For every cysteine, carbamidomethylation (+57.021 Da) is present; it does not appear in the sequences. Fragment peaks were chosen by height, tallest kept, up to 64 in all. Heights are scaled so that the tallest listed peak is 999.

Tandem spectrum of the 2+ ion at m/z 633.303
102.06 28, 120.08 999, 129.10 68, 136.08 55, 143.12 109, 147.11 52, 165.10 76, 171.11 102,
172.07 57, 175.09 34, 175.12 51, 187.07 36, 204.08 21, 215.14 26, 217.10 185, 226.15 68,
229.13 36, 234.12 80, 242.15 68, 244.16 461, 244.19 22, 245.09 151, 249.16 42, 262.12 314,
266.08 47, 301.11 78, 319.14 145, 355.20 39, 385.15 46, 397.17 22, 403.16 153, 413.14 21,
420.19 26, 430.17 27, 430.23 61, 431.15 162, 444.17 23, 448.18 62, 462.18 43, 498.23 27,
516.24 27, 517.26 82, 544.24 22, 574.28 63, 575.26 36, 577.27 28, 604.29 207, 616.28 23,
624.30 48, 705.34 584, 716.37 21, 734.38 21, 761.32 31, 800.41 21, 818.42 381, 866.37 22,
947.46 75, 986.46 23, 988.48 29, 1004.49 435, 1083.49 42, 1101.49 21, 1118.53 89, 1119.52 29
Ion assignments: 147.11 -> y1 +K, 244.16 -> y2 +P, 430.23 -> y4 +GE, 517.26 -> y5 +S, 604.29 -> y6 +S, 705.34 -> y7 +T, 818.42 -> y8 +I, 947.46 -> y9 +E, 1004.49 -> y10 +G, 1118.53 -> y11 +N, 262.12 -> b2 +FN, 319.14 -> b3 +G, 448.18 -> b4 +E, 129.10 -> y1-18, 226.15 -> y2-18, 355.20 -> y3-18, 800.41 -> y8-18, 245.09 -> b2-17, 430.17 -> b4-18, 431.15 -> b4-17, 544.24 -> b5-17, 234.12 -> a2, 420.19 -> a4, 624.30 -> precursor-18^2, 172.07 -> int NG, 187.07 -> int GE, 215.14 -> int IT, 102.06 -> immonium E, 120.08 -> immonium F
Peptide candidates:
- FNGEITSSGEPK (99%)
Modified residues: none; Formula: C54H84N14O21; Explained intensity: 74%; Backbone bonds with an ion: 10 of 11; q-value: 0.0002; Neutral mass: 1264.591 Da; Residues the ladder does not order: G9-E10

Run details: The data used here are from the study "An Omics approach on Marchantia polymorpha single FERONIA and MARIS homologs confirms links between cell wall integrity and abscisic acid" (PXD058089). The specimen is from Marchantia polymorpha. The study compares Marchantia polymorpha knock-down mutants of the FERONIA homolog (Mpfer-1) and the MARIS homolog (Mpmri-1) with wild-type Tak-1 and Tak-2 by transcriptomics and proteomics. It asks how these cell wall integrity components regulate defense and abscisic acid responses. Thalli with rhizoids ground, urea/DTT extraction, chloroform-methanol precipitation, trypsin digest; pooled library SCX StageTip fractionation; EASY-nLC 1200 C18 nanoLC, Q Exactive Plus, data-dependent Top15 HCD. Recorded for this sample: run type: fraction series; material: thallus with rhizoids; pooled conditions: Tak-1, Tak-2, Mpfer-1, Mpmri-1; extract: strong cation exchange fractionation; fraction: SCX fraction 5. The enzyme used for digestion was trypsin. The spectra come from Q Exactive Plus, and fragmentation was by HCD.